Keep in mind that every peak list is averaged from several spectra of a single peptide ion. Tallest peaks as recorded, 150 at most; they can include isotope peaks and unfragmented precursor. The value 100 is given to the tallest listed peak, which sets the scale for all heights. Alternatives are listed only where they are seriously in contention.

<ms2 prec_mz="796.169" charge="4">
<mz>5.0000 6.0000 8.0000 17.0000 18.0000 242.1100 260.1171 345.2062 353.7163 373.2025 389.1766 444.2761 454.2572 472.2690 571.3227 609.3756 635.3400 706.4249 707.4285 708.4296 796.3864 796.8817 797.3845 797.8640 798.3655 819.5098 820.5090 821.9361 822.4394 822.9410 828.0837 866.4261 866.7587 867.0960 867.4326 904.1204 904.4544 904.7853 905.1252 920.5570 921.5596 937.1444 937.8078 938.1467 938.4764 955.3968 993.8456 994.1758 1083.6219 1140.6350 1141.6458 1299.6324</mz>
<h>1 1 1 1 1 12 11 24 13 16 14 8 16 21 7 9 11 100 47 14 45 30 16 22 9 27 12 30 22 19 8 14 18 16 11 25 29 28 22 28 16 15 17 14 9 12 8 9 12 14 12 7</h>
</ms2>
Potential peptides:
1) TTGIVLDSGDGVSHTVPIYEGYTLPHAIIR - firm, 99%
Modified residues: none; Chemical formula: C143H225N37O45; Matched intensity: 66%; Residues whose order the peaks leave open: S8-V16, P17-Y19, H26-R30
What each peak is:
242.1100	b_3-H2O
260.1171	b_3
345.2062	y_6-NH3++
353.7163	y_6++
373.2025	b_4
444.2761	a_5
454.2572	b_5-H2O
472.2690	b_5
609.3756	y_5
635.3400	y_11++
706.4249	y_6
707.4285	y_6 13C
708.4296	y_6 13C2
819.5098	y_7
820.5090	y_7 13C
821.9361	y_14++
822.4394	y_14++ 13C
822.9410	y_14++ 13C2
828.0837	y_23+++
866.4261	y_24+++
866.7587	y_24+++ 13C
867.0960	y_24+++ 13C2
867.4326	y_24+++ 13C3
920.5570	y_8
921.5596	y_8 13C
937.1444	y_26+++
993.8456	y_28+++
994.1758	y_28+++ 13C
1083.6219	y_9
1140.6350	y_10
1141.6458	y_10 13C

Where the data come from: Sample source (organism): Zea mays. Peptide fragmentation: CID.